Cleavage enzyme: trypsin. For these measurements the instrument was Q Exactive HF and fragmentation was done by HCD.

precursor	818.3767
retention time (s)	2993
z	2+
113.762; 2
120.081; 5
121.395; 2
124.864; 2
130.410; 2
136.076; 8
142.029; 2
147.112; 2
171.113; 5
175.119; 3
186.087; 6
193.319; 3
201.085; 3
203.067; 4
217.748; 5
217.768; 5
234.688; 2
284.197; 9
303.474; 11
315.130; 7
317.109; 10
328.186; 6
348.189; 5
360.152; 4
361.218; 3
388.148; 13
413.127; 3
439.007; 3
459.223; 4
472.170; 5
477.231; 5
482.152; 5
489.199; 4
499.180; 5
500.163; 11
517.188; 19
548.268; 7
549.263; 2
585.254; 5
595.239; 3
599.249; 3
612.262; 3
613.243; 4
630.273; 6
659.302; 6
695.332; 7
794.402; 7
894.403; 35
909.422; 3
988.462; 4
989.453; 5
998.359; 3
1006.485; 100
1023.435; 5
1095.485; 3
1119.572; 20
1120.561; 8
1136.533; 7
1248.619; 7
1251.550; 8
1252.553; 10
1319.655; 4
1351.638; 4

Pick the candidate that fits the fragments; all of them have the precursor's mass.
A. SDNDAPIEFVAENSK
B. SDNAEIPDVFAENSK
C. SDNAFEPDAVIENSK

B. How many b and y ions does each candidate match? 8 for A, 16 for B and 8 for C.

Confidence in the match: secure
Peak assignments: imm F at 120.081 | y1 at 147.112 | internal-NA at 186.087 | internal-AE at 201.085 | b2 at 203.067 | internal-NAE at 315.130 | b3 at 317.109 | y3 at 348.189 | a4 at 360.152 | b4 at 388.148 | y4-H2O at 459.223 | y4 at 477.231 | b5-H2O at 499.180 | b5-NH3 at 500.163 | b5 at 517.188 | y5 at 548.268 | b6-H2O at 612.262 | b6-NH3 at 613.243 | b6 at 630.273 | internal-PDVFAE at 659.302 | y6 at 695.332 | y7 at 794.402 | y8 at 909.422 | y9-H2O at 988.462 | y9-NH3 at 989.453 | y9 at 1006.485 | y10 at 1119.572 | y11 at 1248.619 | y12 at 1319.655